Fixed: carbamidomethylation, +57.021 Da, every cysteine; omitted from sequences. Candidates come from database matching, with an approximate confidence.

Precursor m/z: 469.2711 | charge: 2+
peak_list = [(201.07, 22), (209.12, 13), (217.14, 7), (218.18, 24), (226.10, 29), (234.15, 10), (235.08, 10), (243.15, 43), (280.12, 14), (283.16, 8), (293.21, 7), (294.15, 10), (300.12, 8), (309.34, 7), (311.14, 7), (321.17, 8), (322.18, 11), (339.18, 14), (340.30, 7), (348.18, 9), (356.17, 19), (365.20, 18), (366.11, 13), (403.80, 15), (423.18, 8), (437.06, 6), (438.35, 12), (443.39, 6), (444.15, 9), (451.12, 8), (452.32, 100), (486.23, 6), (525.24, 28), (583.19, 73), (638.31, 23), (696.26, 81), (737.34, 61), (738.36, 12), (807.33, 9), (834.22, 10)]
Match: TVVISGFSK - 0.99
PTMs: none
Share of listed intensity explained: 24%
Taxon: Bacillus subtilis
Neutral mass: 936.528 Da
Annotation: b2 = 201.07 | y2-NH3 = 217.14 | y2 = 234.15 | b3-NH3 = 283.16 | b3 = 300.12 | y4 = 438.35 | y5 = 525.24 | y6 = 638.31 | y7 = 737.34 | y7 iso1 = 738.36

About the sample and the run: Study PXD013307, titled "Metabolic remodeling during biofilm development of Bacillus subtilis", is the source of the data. The sample was prepared from Bacillus subtilis subsp. subtilis NCIB 3610 = ATCC 6051 = DSM 10. Sample details: strain: NCIB 3610; material: pellicle biofilm cells; time: 32 h. enzyme=trypsin. Fragmentation type: HCD. MS2 resolution: low (0.5 m/z tolerance).